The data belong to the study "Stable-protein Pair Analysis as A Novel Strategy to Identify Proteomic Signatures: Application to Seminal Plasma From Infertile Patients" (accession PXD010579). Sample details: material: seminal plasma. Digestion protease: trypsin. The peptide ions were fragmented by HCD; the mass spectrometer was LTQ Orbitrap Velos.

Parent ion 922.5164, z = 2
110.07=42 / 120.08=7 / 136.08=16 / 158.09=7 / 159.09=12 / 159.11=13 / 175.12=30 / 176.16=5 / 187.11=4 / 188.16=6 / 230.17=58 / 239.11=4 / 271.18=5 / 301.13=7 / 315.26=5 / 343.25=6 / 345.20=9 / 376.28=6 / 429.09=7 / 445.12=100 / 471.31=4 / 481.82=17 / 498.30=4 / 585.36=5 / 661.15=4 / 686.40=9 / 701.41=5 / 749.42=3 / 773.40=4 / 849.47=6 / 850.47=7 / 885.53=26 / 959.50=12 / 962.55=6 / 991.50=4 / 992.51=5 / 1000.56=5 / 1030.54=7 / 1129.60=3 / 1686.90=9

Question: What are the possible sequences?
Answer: SVNGK(+229.16)EDAIWNLLR, high

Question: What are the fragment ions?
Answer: y1 (175.12), y5 (701.41), y7 (885.53), y8 (1000.56), y9 (1129.60), b2 (187.11), b7 (959.50), b8 (1030.54), y1-NH3 (158.09), y2-NH3 (271.18), y4-NH3 (498.30), a2 (159.11), imm. W (159.09), tag ion (230.17)

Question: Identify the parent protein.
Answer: Lactotransferrin (LTF, P02788), residues 278 to 291.

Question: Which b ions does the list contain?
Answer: b2, b7 and b8.

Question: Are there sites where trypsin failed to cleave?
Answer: Missed cleavages: 1; C-terminal to K5.